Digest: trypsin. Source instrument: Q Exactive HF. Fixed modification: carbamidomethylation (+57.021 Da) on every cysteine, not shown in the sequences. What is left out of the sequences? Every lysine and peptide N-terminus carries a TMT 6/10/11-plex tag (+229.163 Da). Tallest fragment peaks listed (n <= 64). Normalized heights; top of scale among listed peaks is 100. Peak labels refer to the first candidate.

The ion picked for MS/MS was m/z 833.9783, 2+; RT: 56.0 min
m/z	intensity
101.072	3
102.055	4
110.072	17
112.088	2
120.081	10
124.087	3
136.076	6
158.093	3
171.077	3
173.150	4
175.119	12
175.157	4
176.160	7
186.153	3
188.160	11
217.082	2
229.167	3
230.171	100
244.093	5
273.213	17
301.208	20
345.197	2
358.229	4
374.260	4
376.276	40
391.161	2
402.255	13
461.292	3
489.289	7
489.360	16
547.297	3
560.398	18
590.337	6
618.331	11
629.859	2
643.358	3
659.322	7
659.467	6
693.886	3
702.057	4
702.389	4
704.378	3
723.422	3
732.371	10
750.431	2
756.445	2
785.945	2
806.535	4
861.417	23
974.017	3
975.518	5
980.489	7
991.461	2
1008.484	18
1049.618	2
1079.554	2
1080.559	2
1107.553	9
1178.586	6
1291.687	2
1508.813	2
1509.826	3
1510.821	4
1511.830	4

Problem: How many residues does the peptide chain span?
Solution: Residues: 11.

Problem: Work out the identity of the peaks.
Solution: 376.276: y1 +K, 489.360: y2 +L, 560.398: y3 +A, 659.467: y4 +V, 806.535: y5 +F, 1049.618: y7 +NE, 301.208: b1 +A, 402.255: b2 +T, 489.289: b3 +S, 618.331: b4 +E, 732.371: b5 +N, 861.417: b6 +E, 1008.484: b7 +F, 1107.553: b8 +V, 1178.586: b9 +A, 991.461: b7-NH3, 273.213: a1, 374.260: a2, 461.292: a3, 590.337: a4, 704.378: a5, 980.489: a7, 1079.554: a8, 217.082: internal-SE, 244.093: internal-EN, 391.161: internal-NEF, 102.055: E immonium, 120.081: F immonium, 230.171: tag ion, 1080.559: a8 isotope

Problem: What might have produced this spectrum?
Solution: {"ATSENEFVALK": "99%"}

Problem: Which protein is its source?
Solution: Keratin, type II cuticular 87 (Krt87, Q6IMF0), residues 207 to 217.

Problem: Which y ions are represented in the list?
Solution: y1, y2, y3, y4, y5 and y7.

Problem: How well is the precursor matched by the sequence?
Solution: Since the calculated m/z is 833.9744, the error works out to +4.6 ppm.

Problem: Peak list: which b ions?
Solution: b1, b2, b3, b4, b5, b6, b7, b8 and b9.